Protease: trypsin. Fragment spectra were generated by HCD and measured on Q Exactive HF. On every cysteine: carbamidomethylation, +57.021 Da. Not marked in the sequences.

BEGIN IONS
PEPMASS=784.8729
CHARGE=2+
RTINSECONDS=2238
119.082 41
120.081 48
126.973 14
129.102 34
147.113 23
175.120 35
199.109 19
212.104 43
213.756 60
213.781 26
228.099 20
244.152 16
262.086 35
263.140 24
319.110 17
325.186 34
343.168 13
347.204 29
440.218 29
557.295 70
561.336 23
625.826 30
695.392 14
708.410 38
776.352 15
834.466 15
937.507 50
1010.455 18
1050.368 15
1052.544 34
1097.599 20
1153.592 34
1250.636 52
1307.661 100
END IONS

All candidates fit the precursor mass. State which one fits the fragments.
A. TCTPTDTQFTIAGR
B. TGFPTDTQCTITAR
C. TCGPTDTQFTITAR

The answer is C, TCGPTDTQFTITAR. Ion matches (b and y): 3 for A, 3 for B and 12 for C.

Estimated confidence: high, 99%
Marked peaks:
120.08 immonium F
175.12 y1
199.11 internal-PT
262.09 b2
319.11 b3
347.20 y3
561.34 y5
625.83 y11 2+
708.41 y6
776.35 prec-NH3 2+
937.51 y8
1052.54 y9
1153.59 y10
1250.64 y11
1307.66 y12